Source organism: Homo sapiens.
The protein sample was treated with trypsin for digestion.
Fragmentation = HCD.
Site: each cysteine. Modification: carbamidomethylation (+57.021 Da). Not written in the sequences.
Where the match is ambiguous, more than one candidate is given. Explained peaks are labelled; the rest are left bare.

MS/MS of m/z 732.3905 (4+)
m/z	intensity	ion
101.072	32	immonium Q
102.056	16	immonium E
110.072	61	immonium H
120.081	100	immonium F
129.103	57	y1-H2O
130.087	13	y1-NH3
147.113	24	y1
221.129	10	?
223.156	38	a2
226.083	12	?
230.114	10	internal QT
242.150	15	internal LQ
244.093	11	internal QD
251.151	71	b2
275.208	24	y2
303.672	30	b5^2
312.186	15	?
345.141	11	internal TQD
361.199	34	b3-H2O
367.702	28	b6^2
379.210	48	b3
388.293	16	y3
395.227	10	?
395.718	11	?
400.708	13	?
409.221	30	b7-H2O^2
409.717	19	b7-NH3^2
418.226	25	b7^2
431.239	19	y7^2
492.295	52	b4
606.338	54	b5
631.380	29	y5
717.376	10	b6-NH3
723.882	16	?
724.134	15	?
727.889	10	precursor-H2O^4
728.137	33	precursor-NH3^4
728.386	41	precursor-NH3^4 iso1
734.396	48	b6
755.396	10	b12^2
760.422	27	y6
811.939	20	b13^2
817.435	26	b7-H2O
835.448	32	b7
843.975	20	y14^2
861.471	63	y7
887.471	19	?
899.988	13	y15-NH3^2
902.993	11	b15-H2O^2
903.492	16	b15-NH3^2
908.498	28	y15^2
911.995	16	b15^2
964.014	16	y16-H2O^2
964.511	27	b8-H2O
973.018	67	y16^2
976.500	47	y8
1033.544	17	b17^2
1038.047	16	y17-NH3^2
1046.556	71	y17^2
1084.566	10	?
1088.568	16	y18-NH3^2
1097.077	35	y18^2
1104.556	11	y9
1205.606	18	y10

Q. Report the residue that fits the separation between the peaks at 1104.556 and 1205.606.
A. The two peaks differ by 101.050; this matches threonine (T), residue mass 101.048.

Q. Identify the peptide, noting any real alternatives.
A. HLQINQTFEELRLVTQDTENELKK (0.99)